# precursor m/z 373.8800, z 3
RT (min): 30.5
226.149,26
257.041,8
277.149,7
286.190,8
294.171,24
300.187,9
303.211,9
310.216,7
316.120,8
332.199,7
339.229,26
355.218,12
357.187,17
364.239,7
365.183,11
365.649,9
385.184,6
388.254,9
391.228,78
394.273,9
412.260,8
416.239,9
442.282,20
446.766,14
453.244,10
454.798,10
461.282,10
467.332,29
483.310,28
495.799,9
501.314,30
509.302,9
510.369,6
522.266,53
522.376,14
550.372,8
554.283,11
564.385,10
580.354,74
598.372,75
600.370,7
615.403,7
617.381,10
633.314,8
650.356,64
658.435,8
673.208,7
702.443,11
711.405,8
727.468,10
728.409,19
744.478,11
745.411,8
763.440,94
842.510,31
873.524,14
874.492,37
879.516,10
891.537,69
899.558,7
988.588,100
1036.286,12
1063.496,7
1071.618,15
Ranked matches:
- MPKIKMPKF - confident, 99%
Modifications: none
Chemical formula: C53H90N12O10S2
Monoisotopic mass: 1118.6344 Da
Mass error: -14.5 ppm
Share of listed intensity explained: 63%
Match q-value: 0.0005
Source protein: Neuroblast differentiation-associated protein AHNAK (AHNAK, Q09666)
Precursor neutral mass: 1118.618 Da
Fragment annotation: 294.171 y2, 391.228 y3, 522.266 y4, 650.356 y5, 763.440 y6, 891.537 y7, 988.588 y8, 357.187 b3, 598.372 b5, 277.149 y2-NH3, 874.492 y7-NH3, 453.244 b4-NH3, 580.354 b5-H2O, 711.405 b6-H2O, 226.149 PK internal, 339.229 PKI internal, 467.332 PKIK internal, 501.314 KIKM internal

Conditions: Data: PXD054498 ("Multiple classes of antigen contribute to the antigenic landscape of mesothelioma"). Material from Homo sapiens was analysed. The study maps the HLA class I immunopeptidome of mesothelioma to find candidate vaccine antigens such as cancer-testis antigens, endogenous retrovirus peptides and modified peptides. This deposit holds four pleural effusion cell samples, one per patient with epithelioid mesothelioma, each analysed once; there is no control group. The sample: material: pleural effusion cells; clinical group: epithelioid malignant pleural mesothelioma; extract: HLA class I peptides (W6/32 immunoprecipitation). Data were acquired on peptides that had not been treated with a protease. Spectrometer: Bruker Daltonics timsTOF series.